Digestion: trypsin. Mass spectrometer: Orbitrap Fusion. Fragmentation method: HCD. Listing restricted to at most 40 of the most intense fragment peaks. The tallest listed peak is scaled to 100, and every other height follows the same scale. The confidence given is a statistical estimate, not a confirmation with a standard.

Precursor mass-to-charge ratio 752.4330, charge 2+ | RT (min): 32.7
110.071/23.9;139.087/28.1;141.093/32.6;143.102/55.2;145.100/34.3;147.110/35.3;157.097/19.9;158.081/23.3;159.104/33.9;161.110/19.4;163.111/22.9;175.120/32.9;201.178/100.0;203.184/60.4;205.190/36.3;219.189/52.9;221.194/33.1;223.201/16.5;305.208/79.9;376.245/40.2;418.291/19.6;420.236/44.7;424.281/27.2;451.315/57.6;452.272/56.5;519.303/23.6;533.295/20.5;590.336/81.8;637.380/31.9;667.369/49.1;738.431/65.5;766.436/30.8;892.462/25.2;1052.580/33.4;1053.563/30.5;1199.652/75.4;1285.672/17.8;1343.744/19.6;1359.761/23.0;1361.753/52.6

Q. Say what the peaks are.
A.
mz,ion
424.281,a1
451.315,y1
452.272,b1
637.380,y3
667.369,b3
738.431,y4
766.436,b4
1052.580,y7
1053.563,b7

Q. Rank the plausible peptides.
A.
1. (itraq8)-FTNVTGEK(itraq8) [almost certain, 98%]